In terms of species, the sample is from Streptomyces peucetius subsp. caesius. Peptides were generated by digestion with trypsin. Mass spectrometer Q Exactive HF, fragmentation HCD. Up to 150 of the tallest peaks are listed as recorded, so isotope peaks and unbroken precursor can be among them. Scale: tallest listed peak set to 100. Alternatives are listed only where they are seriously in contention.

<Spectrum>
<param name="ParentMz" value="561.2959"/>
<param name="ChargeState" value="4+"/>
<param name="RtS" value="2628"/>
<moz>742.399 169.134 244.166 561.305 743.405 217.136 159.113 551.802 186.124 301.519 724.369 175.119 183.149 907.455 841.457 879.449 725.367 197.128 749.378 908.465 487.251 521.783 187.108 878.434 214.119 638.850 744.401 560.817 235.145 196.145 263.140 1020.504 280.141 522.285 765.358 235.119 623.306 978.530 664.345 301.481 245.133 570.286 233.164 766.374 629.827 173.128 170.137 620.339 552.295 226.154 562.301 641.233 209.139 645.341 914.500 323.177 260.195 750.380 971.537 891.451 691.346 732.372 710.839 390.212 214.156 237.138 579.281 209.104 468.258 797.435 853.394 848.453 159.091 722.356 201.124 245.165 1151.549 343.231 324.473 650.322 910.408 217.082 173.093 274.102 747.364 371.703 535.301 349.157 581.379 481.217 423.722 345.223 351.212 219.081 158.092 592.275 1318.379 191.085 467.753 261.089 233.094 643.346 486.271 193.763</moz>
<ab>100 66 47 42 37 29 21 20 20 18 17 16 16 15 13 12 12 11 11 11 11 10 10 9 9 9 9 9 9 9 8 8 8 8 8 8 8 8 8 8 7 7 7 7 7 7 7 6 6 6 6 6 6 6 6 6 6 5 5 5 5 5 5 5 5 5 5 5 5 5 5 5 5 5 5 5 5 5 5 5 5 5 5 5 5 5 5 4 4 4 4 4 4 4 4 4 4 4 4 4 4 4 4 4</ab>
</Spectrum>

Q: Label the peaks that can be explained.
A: y1 175.12; y3 345.22; y5 645.34; y5^2 323.18; y6 742.40; y6^2 371.70; y7 841.46; y8 978.53; y12^2 638.85; y15^3 535.30; b2 245.13; b8 853.39; y1-NH3 158.09; y10-NH3^2 552.30; a2 217.14; int AAH 280.14; y6 M+1 743.41

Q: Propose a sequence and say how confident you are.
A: LMEAGHDVLGVAAHVPHYVAR
Conf.: 0.99

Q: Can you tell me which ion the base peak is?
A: The annotation at m/z 742.399 is y6, which stands for the last 6 residues (PHYVAR), charge 1+.